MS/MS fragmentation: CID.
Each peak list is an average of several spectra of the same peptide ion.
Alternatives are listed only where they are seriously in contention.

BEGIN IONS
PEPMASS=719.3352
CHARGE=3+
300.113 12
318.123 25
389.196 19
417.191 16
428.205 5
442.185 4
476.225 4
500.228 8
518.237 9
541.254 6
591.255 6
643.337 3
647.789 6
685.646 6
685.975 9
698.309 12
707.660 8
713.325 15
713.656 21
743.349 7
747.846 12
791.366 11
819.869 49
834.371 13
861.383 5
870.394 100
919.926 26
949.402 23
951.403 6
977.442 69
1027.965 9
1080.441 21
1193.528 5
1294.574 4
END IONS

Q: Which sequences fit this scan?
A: TTDVTGSVTTIMN(+0.98)DKDEEAK (99%)

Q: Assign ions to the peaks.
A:
300.113 → b(3)-H2O
318.123 → b(3)
389.196 → a(4)
417.191 → b(4)
476.225 → y(4)
500.228 → b(5)-H2O
518.237 → b(5)
591.255 → y(5)
647.789 → y(11)++
685.646 → y(19)+++
685.975 → y(19)+++ M+1
698.309 → y(12)++
713.325 → precursor-H2O+++
713.656 → precursor-NH3+++
743.349 → b(8)-H2O
747.846 → y(13)++
791.366 → y(14)++
819.869 → y(15)++
834.371 → y(7)
861.383 → y(16)-H2O++
870.394 → y(16)++
919.926 → y(17)++
949.402 → y(8)
977.442 → y(18)++
1027.965 → y(19)++
1080.441 → y(9)
1193.528 → y(10)
1294.574 → y(11)